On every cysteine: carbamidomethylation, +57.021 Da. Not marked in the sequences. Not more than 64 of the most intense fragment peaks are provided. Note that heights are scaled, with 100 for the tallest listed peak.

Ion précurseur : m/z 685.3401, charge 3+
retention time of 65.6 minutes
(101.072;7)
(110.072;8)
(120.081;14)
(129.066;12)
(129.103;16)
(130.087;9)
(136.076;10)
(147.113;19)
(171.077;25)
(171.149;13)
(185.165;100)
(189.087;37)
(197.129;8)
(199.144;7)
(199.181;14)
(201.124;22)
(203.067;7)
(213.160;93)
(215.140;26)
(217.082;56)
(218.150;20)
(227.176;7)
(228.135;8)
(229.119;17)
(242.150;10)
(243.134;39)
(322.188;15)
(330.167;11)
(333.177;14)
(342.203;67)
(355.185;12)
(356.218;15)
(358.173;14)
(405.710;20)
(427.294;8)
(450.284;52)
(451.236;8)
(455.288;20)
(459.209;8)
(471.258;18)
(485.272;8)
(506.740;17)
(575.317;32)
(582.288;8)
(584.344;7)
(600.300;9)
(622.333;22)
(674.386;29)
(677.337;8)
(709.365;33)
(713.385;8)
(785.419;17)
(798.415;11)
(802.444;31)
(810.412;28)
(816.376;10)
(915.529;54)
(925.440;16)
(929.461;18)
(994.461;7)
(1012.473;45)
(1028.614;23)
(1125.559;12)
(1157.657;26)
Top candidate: TDLEK[GG]DIISDTSGDFRK
Reliability: 99%
Modified residues: a diglycine remnant of ubiquitin on K5
Chemical formula: C86H140N24O34
Calculated mass: 2052.9964 Da
Bonds covered: 13 of 16
Measured neutral mass: 2052.998 Da
Fragment ions:
(101.072;7) = none
(110.072;8) = none
(120.081;14) = Imm-F
(129.066;12) = none
(129.103;16) = y1-H2O
(130.087;9) = y1-NH3
(136.076;10) = none
(147.113;19) = y1
(171.077;25) = none
(171.149;13) = none
(185.165;100) = none
(189.087;37) = a2
(197.129;8) = none
(199.144;7) = none
(199.181;14) = none
(201.124;22) = none
(203.067;7) = none
(213.160;93) = none
(215.140;26) = none
(217.082;56) = b2
(218.150;20) = none
(227.176;7) = none
(228.135;8) = none
(229.119;17) = none
(242.150;10) = none
(243.134;39) = none
(322.188;15) = none
(330.167;11) = b3
(333.177;14) = none
(342.203;67) = int. DII
(355.185;12) = y6 2+
(356.218;15) = none
(358.173;14) = none
(405.710;20) = y7 2+
(427.294;8) = none
(450.284;52) = y3
(451.236;8) = none
(455.288;20) = none
(459.209;8) = b4
(471.258;18) = int. K[GG]DI
(485.272;8) = int. LEK[GG]
(506.740;17) = y9 2+
(575.317;32) = none
(582.288;8) = none
(584.344;7) = int. K[GG]DII
(600.300;9) = int. DLEK[GG]
(622.333;22) = y5
(674.386;29) = none
(677.337;8) = y12 2+
(709.365;33) = y6
(713.385;8) = none
(785.419;17) = none
(798.415;11) = none
(802.444;31) = none
(810.412;28) = y7
(816.376;10) = b6
(915.529;54) = none
(925.440;16) = y8
(929.461;18) = b7
(994.461;7) = y9-H2O
(1012.473;45) = y9
(1028.614;23) = none
(1125.559;12) = y10
(1157.657;26) = none

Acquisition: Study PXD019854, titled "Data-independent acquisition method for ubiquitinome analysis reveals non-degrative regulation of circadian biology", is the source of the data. The sample was obtained from Homo sapiens. Recorded for this sample: strain: U2OS; material: cells; treatment: MG132 (proteasome inhibitor); dose: 10 µM; time: 4 h; medium: DMEM with 10% fetal bovine serum; extract: diGly (K-ε-GG) antibody enrichment; fraction: pool P1. Proteins were subjected to digestion with trypsin. Instrument used: Q Exactive. Fragmentation used: HCD.